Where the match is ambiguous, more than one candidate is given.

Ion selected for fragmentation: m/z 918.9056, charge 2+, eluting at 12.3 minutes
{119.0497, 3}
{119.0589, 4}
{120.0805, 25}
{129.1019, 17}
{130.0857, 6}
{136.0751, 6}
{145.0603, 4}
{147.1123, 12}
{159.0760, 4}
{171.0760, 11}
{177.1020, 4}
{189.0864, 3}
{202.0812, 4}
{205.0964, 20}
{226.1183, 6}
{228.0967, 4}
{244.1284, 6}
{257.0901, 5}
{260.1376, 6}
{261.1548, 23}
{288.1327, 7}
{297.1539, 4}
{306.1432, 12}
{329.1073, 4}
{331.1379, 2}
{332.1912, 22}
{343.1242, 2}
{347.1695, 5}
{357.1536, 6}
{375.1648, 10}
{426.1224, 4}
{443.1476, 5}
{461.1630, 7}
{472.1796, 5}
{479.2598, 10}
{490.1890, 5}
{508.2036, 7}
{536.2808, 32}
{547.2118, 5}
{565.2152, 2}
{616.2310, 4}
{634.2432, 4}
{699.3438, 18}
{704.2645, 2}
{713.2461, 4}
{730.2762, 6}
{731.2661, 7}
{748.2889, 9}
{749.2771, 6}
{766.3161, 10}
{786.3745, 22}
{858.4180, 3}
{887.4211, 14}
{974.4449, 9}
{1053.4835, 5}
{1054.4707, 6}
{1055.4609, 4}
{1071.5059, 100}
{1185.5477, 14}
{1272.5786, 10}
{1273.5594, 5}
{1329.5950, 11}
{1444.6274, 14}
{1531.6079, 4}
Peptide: FGTSN(+0.98)GSNPSTSYGFANK, almost certain, 99%
Modifications: deamidation on N5
Calculated monoisotopic mass: 1835.7962 Da
Mass error: +0.2 ppm
Bonds covered: 16 of 17
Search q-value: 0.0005
Order not fixed by the main ion series: F1-G2
What each peak is:
* 120.0805 = Imm-F
* 129.1019 = y1-H2O
* 130.0857 = y1-NH3
* 136.0751 = Imm-Y
* 145.0603 = int GS
* 147.1123 = y1
* 159.0760 = int GT
* 171.0760 = int TS-H2O
* 177.1020 = a2
* 189.0864 = int TS
* 202.0812 = int SN
* 205.0964 = b2
* 244.1284 = y2-NH3
* 261.1548 = y2
* 288.1327 = b3-H2O
* 306.1432 = b3
* 332.1912 = y3
* 375.1648 = b4-H2O
* 479.2598 = y4
* 490.1890 = b5-H2O
* 508.2036 = b5
* 536.2808 = y5
* 547.2118 = b6-H2O
* 634.2432 = b7-H2O
* 699.3438 = y6
* 748.2889 = b8-H2O
* 749.2771 = b8-NH3
* 786.3745 = y7
* 887.4211 = y8
* 974.4449 = y9
* 1054.4707 = y10-NH3
* 1071.5059 = y10
* 1185.5477 = y11
* 1272.5786 = y12
* 1329.5950 = y13
* 1444.6274 = y14

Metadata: Organisms in this study: Dictyostelium discoideum and Salmonella enterica subsp. enterica serovar Typhimurium str. 14028S. Proteins were subjected to digestion with trypsin. Setup: Q Exactive, HCD.